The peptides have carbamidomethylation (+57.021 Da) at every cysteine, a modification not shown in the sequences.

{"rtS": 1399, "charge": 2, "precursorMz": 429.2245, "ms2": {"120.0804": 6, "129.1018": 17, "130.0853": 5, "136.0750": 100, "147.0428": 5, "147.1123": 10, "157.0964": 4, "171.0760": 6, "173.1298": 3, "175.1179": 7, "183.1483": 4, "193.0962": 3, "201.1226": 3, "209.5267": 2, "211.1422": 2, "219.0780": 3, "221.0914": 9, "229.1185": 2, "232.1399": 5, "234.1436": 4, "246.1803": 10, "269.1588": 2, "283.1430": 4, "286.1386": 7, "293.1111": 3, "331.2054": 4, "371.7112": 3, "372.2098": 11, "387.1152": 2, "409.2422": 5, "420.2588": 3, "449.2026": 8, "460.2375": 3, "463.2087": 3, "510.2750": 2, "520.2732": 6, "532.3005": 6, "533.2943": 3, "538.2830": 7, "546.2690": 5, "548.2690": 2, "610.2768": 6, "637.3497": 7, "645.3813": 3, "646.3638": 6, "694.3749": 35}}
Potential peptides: {"YGVEYVK": "99%"}
Modifications: none | Chemical formula: C41H60N8O12 | Calculated monoisotopic mass: 856.4331 Da | Mass error: +1.6 ppm | Matched intensity: 67% | Bond coverage: 6 of 6 | Protein match: Serine/threonine-protein kinase sel-5 (sel-5, G5ECQ3) | Taxon: Caenorhabditis elegans | Residues the ladder does not order: none
What each peak is: 129.1018: y1-H2O, 130.0853: y1-NH3, 136.0750: imm Y, 147.1123: y1, 157.0964: internal GV, 193.0962: a2, 201.1226: internal VE-CO, 221.0914: b2, 229.1185: internal VE, 246.1803: y2, 286.1386: internal GVE, 293.1111: internal EY, 409.2422: y3, 449.2026: b4, 520.2732: y4-H2O, 538.2830: y4, 637.3497: y5, 694.3749: y6

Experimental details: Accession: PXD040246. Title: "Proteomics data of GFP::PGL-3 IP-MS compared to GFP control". The sample was sourced from Caenorhabditis elegans. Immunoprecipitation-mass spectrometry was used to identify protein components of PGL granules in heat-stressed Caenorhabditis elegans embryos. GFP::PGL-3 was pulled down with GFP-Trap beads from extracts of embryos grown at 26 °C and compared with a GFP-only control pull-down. Conditions of this sample: material: embryos; treatment: heat stress (26 °C); extract: GFP-Trap immunoprecipitation. Enzymatic digestion was performed using trypsin. Instrument: Orbitrap Exploris 480; fragmentation: HCD.